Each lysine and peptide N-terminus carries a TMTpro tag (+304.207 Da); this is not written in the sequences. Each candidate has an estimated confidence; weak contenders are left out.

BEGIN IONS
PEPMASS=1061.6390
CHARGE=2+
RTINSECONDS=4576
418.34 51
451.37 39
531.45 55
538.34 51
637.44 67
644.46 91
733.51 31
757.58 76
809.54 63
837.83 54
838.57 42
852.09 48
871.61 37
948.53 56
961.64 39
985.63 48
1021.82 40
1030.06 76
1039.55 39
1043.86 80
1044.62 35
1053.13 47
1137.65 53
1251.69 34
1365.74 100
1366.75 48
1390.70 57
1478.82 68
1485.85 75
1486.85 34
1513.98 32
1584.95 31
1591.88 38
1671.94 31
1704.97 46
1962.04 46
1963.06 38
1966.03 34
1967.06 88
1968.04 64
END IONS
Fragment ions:
451.37  y1 +K
538.34  y2 +S
637.44  y3 +V
809.54  y5 +GD
1137.65  y9
1251.69  y10 +N
1365.74  y11 +N
1478.82  y12 +I
1591.88  y13 +L
1704.97  y14 +L
418.34  b1 +L
531.45  b2 +L
644.46  b3 +L
757.58  b4 +I
871.61  b5 +N
985.63  b6 +N
1485.85  b12
1584.95  b13 +V
1671.94  b14 +S
1366.75  y11 iso1
1486.85  b12 iso1
Sequences that fit: {"LLLINNAGSLGDVSK": "99%"}
Mods: only the fixed ones; Mass error: -0.9 ppm; Cleavages seen: 10 of 14; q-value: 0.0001; Residues the ladder does not order: A7-L10, G11-D12

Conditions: The sample material stems from Homo sapiens. Sample conditions: strain: HEK293T; material: cultured cells; extract: AHA-labelled newly synthesized proteins, streptavidin enrichment. The protein sample was treated with trypsin for digestion. Mass spectrometer Orbitrap Fusion Lumos, fragmentation CID. Fragments were measured at unit resolution, so match them within 0.5 m/z.